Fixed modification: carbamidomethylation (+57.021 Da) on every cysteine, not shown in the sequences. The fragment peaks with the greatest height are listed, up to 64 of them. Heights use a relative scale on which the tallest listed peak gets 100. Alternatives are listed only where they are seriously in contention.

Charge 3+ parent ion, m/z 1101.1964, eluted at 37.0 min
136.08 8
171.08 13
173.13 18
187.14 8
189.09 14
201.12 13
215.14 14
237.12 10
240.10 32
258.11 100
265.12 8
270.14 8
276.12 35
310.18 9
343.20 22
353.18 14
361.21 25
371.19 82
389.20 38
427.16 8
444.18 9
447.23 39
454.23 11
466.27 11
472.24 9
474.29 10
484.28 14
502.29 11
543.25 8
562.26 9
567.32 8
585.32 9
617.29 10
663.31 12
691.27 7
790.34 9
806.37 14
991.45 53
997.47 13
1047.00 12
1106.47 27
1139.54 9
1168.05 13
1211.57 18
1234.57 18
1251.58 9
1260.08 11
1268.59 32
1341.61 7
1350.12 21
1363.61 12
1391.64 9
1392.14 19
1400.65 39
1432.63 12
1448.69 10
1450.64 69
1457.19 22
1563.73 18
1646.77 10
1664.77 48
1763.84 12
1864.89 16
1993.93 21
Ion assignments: {"y2 +YK": 310.18, "y3 +H": 447.23, "y4 +D": 562.26, "y5 +T": 663.31, "y6 +E(+14.02)": 806.37, "y8 +GQ": 991.45, "y9 +D": 1106.47, "y10 +K": 1234.57, "y11 +E": 1363.61, "y12 +S": 1450.64, "y13 +I": 1563.73, "y14 +T": 1664.77, "y15 +V": 1763.84, "y16 +T": 1864.89, "y17 +E": 1993.93, "y17++": 997.47, "y18++ +V": 1047.00, "y20++ +NA": 1139.54, "y21++ +G": 1168.05, "y22++ +S": 1211.57, "y23++ +N": 1268.59, "y24++ +Y": 1350.12, "y25++ +T": 1400.65, "y26++ +I": 1457.19, "b2 +TS": 189.09, "b3 +S": 276.12, "b4 +I": 389.20, "b5 +I": 502.29, "y12-H2O": 1432.63, "y14-H2O": 1646.77, "y23-NH3++": 1260.08, "y24-NH3++": 1341.61, "y25-H2O++": 1391.64, "y25-NH3++": 1392.14, "y26-NH3++": 1448.69, "b2-H2O": 171.08, "b3-H2O": 258.11, "b4-H2O": 371.19, "b5-H2O": 484.28, "b6-H2O": 585.32, "a4": 361.21, "a5": 474.29, "internal SI-CO": 173.13, "internal IT-CO": 187.14, "internal SI": 201.12, "internal IT": 215.14, "internal TY-CO": 237.12, "internal TY": 265.12, "imm. Y": 136.08}
Best candidate: TSSIITYNSGNAVETVTISEKDGQE(+14.02)TDHYK - probable, 90%
Mods: methylation on E25; Backbone bonds with an ion: 25 of 29; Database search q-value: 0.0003; Residues the ladder does not order: T1-S2, N11-A12, G23-Q24, Y29-K30

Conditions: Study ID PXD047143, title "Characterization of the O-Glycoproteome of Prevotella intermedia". The sample under study is from Prevotella intermedia ATCC 25611 = DSM 20706. Conditions of this sample: strain: ATCC 25611. Enzymatic digestion was performed using trypsin. Which instrument? Orbitrap Fusion Lumos.